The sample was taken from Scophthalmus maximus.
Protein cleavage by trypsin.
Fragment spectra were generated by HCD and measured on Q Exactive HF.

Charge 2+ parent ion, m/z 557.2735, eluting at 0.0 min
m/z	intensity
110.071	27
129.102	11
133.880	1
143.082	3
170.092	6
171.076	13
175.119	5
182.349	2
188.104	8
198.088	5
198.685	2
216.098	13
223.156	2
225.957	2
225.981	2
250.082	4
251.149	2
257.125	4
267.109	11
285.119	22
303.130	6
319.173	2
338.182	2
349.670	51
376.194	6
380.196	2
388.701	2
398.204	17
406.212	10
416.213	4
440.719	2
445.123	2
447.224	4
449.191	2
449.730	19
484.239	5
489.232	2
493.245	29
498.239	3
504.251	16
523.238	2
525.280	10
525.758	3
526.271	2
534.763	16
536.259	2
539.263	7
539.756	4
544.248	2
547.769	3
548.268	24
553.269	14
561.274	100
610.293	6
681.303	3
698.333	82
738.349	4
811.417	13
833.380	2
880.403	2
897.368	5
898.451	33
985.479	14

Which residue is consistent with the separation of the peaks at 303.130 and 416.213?
The observed gap, 113.083, agrees with the residue mass of leucine or isoleucine (L/I), 113.084.

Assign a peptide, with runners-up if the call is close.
{"[+57.0215]-ASSLHGGAGGSR": 0.90}

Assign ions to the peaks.
* 175.119 = y1+ +R
* 319.173 = y3+ +GS
* 376.194 = y4+ +G
* 504.251 = y6+ +GA
* 561.274 = y7+ +G
* 698.333 = y8+ +H
* 349.670 = y8++
* 811.417 = y9+ +L
* 406.212 = y9++
* 898.451 = y10+ +S
* 449.730 = y10++
* 985.479 = y11+ +S
* 493.245 = y11++
* 216.098 = b2+ +[+57.0215]-AS
* 303.130 = b3+ +S
* 416.213 = b4+ +L
* 553.269 = b5+ +H
* 610.293 = b6+ +G
* 738.349 = b8+ +GA
* 544.248 = y7-NH3+
* 681.303 = y8-NH3+
* 440.719 = y10-H2O++
* 484.239 = y11-H2O++
* 198.088 = b2-H2O+
* 285.119 = b3-H2O+
* 398.204 = b4-H2O+
* 188.104 = a2+
* 525.280 = a5+
* 548.268 = parent-H2O++
* 223.156 = internal-LH-CO
* 251.149 = internal-LH
* 338.182 = internal-SLH
* 110.071 = imm(H)

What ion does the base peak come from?
The signal at m/z 561.274 corresponds to y7+, namely the last 7 residues (GGAGGSR), charge 1+.